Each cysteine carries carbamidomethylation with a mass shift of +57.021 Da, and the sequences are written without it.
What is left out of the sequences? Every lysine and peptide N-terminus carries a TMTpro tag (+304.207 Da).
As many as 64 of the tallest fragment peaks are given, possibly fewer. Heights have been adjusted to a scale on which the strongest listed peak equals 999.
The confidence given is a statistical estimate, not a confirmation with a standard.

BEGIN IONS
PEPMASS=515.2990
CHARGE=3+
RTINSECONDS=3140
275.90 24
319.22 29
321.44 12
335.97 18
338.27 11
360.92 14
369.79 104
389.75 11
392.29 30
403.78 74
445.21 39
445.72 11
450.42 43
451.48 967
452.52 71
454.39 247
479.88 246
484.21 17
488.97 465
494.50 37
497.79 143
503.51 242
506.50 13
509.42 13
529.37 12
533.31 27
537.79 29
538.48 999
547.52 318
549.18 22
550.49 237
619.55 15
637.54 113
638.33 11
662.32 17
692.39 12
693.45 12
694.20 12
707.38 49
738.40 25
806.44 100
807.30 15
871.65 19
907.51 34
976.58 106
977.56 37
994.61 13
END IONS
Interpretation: TEGDVTSVK
How sure: 0.99
Chemical formula: C54[13C]14H116N12[15N]4O23 | Explained intensity: 82% | Measured neutral mass: 1542.875 Da | Termini: one end was not made by the enzyme | Residues whose order the peaks leave open: T1-D4
Assigned peaks: y1 451.48, y2 550.49, y2++ 275.90, y3 637.54, y3++ 319.22, y4 738.40, y4++ 369.79, b4 707.38, b5 806.44, b5++ 403.78, b6 907.51, b6++ 454.39, b7 994.61, b7++ 497.79, b8++ 547.52, b6-H2O++ 445.21, b7-H2O 976.58, b7-H2O++ 488.97, b8-H2O++ 538.48, y1 isotope 452.52, b5 isotope 807.30, b7-H2O isotope 977.56

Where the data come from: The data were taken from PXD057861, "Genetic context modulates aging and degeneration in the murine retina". Sample: Mus musculus. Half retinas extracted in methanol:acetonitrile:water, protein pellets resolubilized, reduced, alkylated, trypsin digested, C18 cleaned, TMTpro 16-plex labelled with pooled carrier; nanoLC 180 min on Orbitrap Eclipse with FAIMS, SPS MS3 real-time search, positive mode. Conditions of this sample: material: retina; mixed conditions: nine mouse strains at 4, 12 and 18 months, both sexes, plus pooled carrier channel. Protein cleavage by trypsin. Note that the data were acquired on Orbitrap Eclipse with CID fragmentation. Low-resolution MS/MS; allow 0.5 m/z on fragment masses.